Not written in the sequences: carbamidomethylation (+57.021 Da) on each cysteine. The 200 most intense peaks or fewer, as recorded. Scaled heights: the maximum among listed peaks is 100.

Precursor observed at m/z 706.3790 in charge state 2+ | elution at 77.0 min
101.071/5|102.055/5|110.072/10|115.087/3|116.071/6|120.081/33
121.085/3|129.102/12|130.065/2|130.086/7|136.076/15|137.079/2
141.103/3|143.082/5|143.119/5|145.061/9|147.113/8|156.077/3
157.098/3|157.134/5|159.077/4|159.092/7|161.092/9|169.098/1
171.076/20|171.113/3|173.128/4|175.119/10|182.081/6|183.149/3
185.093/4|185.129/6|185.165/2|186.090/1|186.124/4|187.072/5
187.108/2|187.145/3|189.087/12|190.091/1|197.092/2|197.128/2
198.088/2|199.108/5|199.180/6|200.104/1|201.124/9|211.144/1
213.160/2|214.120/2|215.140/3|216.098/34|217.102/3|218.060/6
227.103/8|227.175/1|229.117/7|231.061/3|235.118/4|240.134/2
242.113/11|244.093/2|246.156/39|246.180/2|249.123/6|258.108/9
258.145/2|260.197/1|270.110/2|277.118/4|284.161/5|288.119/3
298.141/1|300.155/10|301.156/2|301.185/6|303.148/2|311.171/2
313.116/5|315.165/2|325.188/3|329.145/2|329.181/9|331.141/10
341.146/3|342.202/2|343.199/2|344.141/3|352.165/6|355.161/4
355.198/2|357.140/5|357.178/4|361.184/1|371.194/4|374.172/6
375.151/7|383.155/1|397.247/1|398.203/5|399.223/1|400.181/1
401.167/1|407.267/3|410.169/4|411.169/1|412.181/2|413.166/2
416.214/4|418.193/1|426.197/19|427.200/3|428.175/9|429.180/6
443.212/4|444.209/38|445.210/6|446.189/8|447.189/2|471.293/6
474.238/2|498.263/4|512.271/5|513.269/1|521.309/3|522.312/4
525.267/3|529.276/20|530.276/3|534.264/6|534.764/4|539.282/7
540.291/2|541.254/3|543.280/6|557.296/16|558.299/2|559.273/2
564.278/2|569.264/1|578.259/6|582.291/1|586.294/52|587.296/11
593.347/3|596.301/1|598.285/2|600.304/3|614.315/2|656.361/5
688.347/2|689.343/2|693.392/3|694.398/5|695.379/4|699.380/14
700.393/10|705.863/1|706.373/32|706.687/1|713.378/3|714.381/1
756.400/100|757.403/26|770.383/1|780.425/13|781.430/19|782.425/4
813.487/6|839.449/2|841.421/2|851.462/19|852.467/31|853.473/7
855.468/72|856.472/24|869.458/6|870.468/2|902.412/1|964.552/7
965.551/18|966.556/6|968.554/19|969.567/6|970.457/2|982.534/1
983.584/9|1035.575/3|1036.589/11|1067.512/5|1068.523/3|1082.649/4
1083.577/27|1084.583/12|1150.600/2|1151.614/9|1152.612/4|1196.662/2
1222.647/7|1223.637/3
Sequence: SGALDIVGLGPADAR - 99%
Modified residues: none | Calculated monoisotopic mass: 1410.7467 Da | Share of listed intensity explained: 50% | Source protein: Precorrin-3B C(17)-methyltransferase (cobJ, A0ABX6EGX4) | Protein positions: 2-16 | Precursor neutral mass: 1410.743 Da
Annotated peaks: 175.119 -> y1, 246.156 -> y2, 361.184 -> y3, 529.276 -> y5, 586.294 -> y6, 699.380 -> y7, 756.400 -> y8, 855.468 -> y9, 968.554 -> y10, 1083.577 -> y11, 1196.662 -> y12, 145.061 -> b2, 216.098 -> b3, 329.181 -> b4, 444.209 -> b5, 557.296 -> b6, 656.361 -> b7, 713.378 -> b8, 569.264 -> y6-NH3, 198.088 -> b3-H2O, 311.171 -> b4-H2O, 426.197 -> b5-H2O, 539.282 -> b6-H2O, 695.379 -> b8-H2O, 301.185 -> a4, 416.214 -> a5, 129.102 -> internal-VG-CO, 141.103 -> internal-PA-CO, 143.119 -> internal-GL-CO, 157.098 -> internal-VG, 157.134 -> internal-AL-CO, 159.077 -> internal-AD-CO, 169.098 -> internal-PA, 171.113 -> internal-GL, 185.129 -> internal-AL, 185.165 -> internal-IV-CO, 187.072 -> internal-AD, 201.124 -> internal-LD-CO, 213.160 -> internal-IV, 229.117 -> internal-LD, 258.108 -> internal-ADA, 300.155 -> internal-ALD, 325.188 -> internal-GLGP, 341.146 -> internal-GPAD, 342.202 -> internal-LDI, 355.161 -> internal-PADA, 357.178 -> internal-GALD, 217.102 -> b3+i, 301.156 -> internal-ALD+i, 427.200 -> b5-H2O+i, 445.210 -> b5+i, 530.276 -> y5+i, 558.299 -> b6+i, 587.296 -> y6+i, 714.381 -> b8+i, 757.403 -> y8+i, 856.472 -> y9+i, 1084.583 -> y11+i

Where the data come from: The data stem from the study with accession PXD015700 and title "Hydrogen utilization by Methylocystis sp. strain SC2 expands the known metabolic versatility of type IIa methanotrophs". Sampled organism(s): Methylocystis hydrogenophila. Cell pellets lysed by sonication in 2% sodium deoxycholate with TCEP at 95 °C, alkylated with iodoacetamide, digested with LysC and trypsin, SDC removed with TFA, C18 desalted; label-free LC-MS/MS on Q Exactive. Experimental condition: strain: SC2; material: cells. Digested with trypsin. Run on Q Exactive.